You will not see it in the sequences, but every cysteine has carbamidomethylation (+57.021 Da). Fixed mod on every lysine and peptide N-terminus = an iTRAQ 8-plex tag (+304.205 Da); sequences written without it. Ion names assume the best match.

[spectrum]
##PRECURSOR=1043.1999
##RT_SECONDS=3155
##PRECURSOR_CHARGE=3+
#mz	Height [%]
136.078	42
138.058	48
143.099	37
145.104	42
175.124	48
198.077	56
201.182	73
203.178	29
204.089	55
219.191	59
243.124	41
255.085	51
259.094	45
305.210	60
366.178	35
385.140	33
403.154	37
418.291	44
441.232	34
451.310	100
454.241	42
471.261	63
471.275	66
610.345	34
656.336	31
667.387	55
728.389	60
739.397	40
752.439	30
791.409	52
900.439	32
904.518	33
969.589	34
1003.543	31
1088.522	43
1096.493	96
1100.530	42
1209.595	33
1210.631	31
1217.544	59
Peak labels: 305.21 is tag ion; 454.24 is y4-NH3; 471.26 is y4; 610.35 is b3; 728.39 is y7; 739.40 is b4; 900.44 is y9; 1088.52 is b7; 1100.53 is y11; 1217.54 is b8
Putative peptide: GTFEFSDELANLTINAEAGDSAVPAQR, strong, 90%
Elemental formula: C128[13C]7H211N36[15N]O48
Calculated mass: 3126.5412 Da
Precursor error: +11.7 ppm
Explained intensity: 25%
Bonds covered: 8 of 26
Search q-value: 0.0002
Species: Arachis hypogaea
Residues whose order the peaks leave open: G1-F3, F5-D7, L9-A16, E17-A18, G19-D20, S21-V23, P24-R27

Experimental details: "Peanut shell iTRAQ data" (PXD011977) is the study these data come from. The sample was prepared from Arachis hypogaea. Conditions of this sample: run type: fraction series; material: shell; extract: high-pH reversed-phase peptide fraction; itraq channels: mixed treatment conditions. The digestion used trypsin. What were the spectra measured on? TripleTOF 5600.